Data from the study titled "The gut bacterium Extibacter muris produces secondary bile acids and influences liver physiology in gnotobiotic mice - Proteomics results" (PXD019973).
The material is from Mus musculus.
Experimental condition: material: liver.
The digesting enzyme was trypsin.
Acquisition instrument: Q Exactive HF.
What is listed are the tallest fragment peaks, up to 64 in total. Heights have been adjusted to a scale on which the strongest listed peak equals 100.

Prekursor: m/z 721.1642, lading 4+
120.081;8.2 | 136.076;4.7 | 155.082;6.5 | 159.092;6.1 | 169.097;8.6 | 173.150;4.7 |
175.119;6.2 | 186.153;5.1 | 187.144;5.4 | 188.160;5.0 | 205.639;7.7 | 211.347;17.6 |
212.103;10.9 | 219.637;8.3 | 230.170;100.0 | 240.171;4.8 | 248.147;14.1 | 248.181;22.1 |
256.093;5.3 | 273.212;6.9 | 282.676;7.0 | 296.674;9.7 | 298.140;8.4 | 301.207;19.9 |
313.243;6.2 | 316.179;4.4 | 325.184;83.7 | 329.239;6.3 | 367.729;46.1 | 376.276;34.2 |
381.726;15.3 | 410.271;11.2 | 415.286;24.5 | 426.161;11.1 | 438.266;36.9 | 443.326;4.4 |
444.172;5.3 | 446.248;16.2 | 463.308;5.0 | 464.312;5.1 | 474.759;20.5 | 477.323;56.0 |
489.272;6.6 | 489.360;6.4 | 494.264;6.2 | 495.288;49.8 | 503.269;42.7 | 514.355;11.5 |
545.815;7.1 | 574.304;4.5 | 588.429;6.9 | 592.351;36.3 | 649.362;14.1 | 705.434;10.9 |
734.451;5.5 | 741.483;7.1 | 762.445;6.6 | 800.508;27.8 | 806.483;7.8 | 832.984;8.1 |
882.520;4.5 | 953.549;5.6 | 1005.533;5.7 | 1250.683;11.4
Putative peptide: (tmt)-AHGPGLEGGLVGK(tmt)PAEFTIDTK(tmt) [confident]
Formula: C122[13C]12H216N29[15N]3O37; Explained intensity: 70%; Backbone bonds with an ion: 17 of 21; Protein: Filamin-B (Flnb, Q80X90); Taxon: Mus musculus; Residues whose order the peaks leave open: G12-K13, P14-E16, I19-D20
What each peak is: 376.276 y1, 477.323 y2, 705.434 y4, 806.483 y5, 953.549 y6, 1250.683 y9, 832.984 y11++, 882.520 y12++, 301.207 b1, 438.266 b2, 219.637 b2++, 495.288 b3, 248.147 b3++, 296.674 b4++, 649.362 b5, 325.184 b5++, 762.445 b6, 381.726 b6++, 446.248 b7++, 474.759 b8++, 1005.533 b9, 503.269 b9++, 316.179 b5-H2O++, 494.264 b9-H2O++, 273.212 a1, 410.271 a2, 734.451 a6, 155.082 internal GP, 169.097 internal PA, 212.103 internal GPG, 298.140 internal PAE, 415.286 internal GK(tmt), 514.355 internal VGK(tmt), 120.081 imm F, 230.170 intact tag